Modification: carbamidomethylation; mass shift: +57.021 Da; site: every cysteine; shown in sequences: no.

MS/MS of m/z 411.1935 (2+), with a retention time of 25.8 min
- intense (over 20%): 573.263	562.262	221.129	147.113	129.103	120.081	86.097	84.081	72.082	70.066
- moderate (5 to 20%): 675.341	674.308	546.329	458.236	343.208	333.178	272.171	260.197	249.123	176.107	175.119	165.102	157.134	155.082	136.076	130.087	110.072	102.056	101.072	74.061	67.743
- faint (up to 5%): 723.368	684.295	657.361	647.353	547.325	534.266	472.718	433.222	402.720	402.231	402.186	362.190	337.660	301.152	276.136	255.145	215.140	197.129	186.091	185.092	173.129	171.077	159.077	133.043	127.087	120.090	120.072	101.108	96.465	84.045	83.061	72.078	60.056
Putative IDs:
#1 FTDDAPR | 99%
Molecular formula: C35H52N10O13
Monoisotopic mass: 820.3715 Da
Source protein: FXNA-like protease (WBGene00092645, A0A2A6CW50)
Taxon: Pristionchus pacificus
Precursor neutral mass: 820.372 Da
Order not shown by the fragments: none
Peak identities:
m/z 70.066: immonium P
m/z 74.061: immonium T
m/z 120.081: immonium F
m/z 175.119: y1
m/z 221.129: a2
m/z 249.123: b2
m/z 255.145: y2-NH3
m/z 272.171: y2
m/z 337.660: y6++
m/z 343.208: y3
m/z 402.186: precursor-H2O++
m/z 458.236: y4
m/z 573.263: y5
m/z 674.308: y6

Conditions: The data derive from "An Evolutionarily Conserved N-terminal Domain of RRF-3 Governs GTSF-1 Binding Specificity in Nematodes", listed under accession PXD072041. Species listed for the study: Caenorhabditis briggsae and Pristionchus pacificus. Sample conditions: material: whole animals (gravid adults); genotype: wild type; treatment: IgG control (rabbit IgG); time: adult; extract: immunoprecipitation. The proteins had been digested by trypsin. Spectra were recorded on Q Exactive Plus using HCD fragmentation.